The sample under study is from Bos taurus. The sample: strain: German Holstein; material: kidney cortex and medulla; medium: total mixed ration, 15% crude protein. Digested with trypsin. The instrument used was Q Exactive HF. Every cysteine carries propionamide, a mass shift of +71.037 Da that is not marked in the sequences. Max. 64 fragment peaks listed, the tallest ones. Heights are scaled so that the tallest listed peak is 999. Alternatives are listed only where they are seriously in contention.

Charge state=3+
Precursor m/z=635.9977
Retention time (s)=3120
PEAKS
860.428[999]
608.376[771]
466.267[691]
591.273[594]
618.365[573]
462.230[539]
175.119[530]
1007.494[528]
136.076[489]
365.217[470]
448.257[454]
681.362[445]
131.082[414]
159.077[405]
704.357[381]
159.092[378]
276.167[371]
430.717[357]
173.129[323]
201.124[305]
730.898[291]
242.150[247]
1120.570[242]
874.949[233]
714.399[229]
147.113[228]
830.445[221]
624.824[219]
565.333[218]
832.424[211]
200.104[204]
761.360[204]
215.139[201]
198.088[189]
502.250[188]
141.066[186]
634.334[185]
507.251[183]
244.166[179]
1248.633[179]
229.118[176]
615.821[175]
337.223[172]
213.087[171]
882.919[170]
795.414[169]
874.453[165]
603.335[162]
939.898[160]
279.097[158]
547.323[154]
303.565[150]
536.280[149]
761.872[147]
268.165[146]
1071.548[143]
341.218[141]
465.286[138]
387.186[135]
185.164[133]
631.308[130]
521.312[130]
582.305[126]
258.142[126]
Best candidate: ASGTEVIQLFPEKGNMGK
Chance of being right: 99%
Mods: none; Molecular formula: C83H136N22O27S; Theoretical neutral mass: 1904.9666 Da; Error: +2.4 ppm; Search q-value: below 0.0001; Protein: Apoptosis-inducing factor 1, mitochondrial (AIFM1, A0AAA9SP56); Residues: 325-342
Peak annotations: 131.08 = a2; 141.07 = b2-H2O; 147.11 = y1; 159.08 = b2; 198.09 = b3-H2O; 341.22 = VIQ internal; 387.19 = GTEV internal; 430.72 = y8^2+; 615.82 = y11-H2O^2+; 624.82 = y11^2+; 634.33 = y6; 681.36 = y12^2+; 730.90 = y13^2+; 795.41 = y14^2+; 860.43 = y8; 874.45 = y16^2+; 874.95 = y16^2+ isotope; 1007.49 = y9; 1120.57 = y10; 1248.63 = y11
Further peaks fit a co-eluting peptide: YPALHKPENQDIDWGALEGETR (4+, m/z 635.56): 175.12 = y1; 276.17 = y2; 462.23 = y4; 582.31 = b5; 591.27 = y5; 704.36 = y6